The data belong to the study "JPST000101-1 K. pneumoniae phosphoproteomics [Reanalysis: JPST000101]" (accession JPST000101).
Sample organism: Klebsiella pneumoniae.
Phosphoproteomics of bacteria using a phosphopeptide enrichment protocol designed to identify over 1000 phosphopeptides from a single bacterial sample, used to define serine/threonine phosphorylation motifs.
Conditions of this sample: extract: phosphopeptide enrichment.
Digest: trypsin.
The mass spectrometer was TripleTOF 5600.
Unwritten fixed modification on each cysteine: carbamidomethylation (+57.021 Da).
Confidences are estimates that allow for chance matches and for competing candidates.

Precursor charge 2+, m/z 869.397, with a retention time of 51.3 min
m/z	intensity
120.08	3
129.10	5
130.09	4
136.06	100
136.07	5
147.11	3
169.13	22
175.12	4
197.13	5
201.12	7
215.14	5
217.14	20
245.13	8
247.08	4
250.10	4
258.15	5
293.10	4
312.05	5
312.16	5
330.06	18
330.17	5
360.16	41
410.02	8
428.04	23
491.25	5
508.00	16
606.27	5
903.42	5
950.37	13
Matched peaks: 147.11 y1 +K, 491.25 y4 +TNE, 606.27 y5 +D, 950.37 y8 +NDD, 245.13 b2 +LM, 360.16 b3 +D, 129.10 y1-H2O, 130.09 y1-NH3, 258.15 y2-H2O, 217.14 a2, 312.16 internal DLT-H2O, 330.17 internal DLT
Call: LMDLTTLNDDDTNEK (prob. 90%)
Modified residues: none
Theoretical neutral mass: 1736.7775 Da
Neutral mass: 1736.779 Da